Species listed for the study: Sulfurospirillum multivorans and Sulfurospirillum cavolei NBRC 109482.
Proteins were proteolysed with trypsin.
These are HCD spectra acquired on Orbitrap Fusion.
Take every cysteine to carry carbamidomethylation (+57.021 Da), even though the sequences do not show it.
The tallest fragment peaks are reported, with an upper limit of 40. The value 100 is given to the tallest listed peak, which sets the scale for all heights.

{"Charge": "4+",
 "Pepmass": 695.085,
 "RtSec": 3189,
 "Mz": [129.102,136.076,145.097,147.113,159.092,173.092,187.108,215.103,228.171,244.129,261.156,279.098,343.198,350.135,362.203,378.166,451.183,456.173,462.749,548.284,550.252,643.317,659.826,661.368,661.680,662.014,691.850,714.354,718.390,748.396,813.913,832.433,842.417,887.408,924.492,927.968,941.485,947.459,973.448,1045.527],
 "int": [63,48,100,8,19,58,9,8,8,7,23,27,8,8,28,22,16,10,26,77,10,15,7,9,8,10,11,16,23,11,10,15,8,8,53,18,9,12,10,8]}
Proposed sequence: TAYDVVDYKLHNAPDQDNGIWTNK
Estimated confidence: 90%
Modified residues: none; Calculated mass: 2776.3093 Da; Intensity explained: 72%; Backbone bonds with an ion: 11 of 23; Source protein: DUF3373 domain-containing protein (SMUL_3260, A0AA86ARK4); Position in protein: 74-97; Species: Sulfurospirillum multivorans; Stretches of unproven order: T1-A2, Y3-D4, V6-Q16
Ion assignments:
  129.10 y_1-H2O
  136.08 imm Y
  145.10 a_2
  147.11 y_1
  159.09 imm W
  173.09 b_2
  187.11 DV-CO internal
  215.10 DV internal
  244.13 y_2-NH3
  261.16 y_2
  279.10 YD internal
  350.14 AYD internal
  362.20 y_3
  378.17 YDV internal
  451.18 b_4
  456.17 PDQD internal
  548.28 y_4
  550.25 b_5
  661.37 y_5
  718.39 y_6
  832.43 y_7
  947.46 y_8
  973.45 b_17++